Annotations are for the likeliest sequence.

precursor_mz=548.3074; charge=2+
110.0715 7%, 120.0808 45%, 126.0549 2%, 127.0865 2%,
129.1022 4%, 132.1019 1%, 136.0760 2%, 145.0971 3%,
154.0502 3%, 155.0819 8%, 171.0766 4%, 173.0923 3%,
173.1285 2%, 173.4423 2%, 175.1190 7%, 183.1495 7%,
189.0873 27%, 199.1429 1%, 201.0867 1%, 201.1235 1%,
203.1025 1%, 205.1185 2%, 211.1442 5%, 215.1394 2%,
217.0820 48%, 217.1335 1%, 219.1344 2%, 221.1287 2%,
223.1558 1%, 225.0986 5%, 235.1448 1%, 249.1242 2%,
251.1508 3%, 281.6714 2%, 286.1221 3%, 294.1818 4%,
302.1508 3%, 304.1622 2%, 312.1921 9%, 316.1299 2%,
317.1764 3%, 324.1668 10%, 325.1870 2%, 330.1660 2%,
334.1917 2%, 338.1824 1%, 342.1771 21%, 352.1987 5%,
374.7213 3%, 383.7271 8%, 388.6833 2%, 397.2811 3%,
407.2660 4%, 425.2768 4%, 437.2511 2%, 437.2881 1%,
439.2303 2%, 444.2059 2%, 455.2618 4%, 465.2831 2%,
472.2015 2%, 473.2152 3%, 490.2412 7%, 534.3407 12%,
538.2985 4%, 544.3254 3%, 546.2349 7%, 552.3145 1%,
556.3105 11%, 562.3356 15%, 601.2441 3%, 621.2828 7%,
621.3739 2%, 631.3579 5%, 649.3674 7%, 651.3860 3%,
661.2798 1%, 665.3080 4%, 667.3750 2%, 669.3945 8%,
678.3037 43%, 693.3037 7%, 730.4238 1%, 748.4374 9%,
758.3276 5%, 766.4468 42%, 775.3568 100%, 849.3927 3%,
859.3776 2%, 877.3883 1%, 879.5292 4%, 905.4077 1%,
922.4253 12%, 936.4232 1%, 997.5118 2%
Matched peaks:
* 205.1185 = y2 +SV
* 342.1771 = y3 +H
* 455.2618 = y4 +L
* 556.3105 = y5 +T
* 669.3945 = y6 +L
* 766.4468 = y7 +P
* 383.7271 = y7++
* 879.5292 = y8 +I
* 217.0820 = b2 +SE
* 330.1660 = b3 +I
* 324.1668 = y3-H2O
* 437.2511 = y4-H2O
* 538.2985 = y5-H2O
* 651.3860 = y6-H2O
* 748.4374 = y7-H2O
* 374.7213 = y7-H2O++
* 189.0873 = a2
* 294.1818 = int. PLT-H2O
* 312.1921 = int. PLT
* 338.1824 = int. LHS
* 352.1987 = int. TLH
* 425.2768 = int. IPLT
* 439.2303 = int. TLHS
* 465.2831 = int. LTLH
* 562.3356 = int. PLTLH
* 649.3674 = int. PLTLHS
* 110.0715 = Imm-H
Candidates: {"SEIPLTLHSV": "99%"}
Modifications: none | Chemical formula: C49H82N12O16 | Mass error: +2.8 ppm | Share of listed intensity explained: 40% | Backbone bonds with an ion: 7 of 9 | Protein: Tyrosine-protein kinase BAZ1B (BAZ1B, Q9UIG0) | Species: Homo sapiens | Order not fixed by the main ion series: S1-E2, S9-V10
Likely also present: ATFPGMWER [z=2] - b2 173.0923, y1 175.1190, y2 304.1622, y3 490.2412, y4 621.2828, y5 678.3037, y6 775.3568, y7 922.4253

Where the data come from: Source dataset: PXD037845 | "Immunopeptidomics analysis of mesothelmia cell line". Sample: Homo sapiens. Protease digestion: not performed. What were the spectra measured on? Orbitrap Fusion.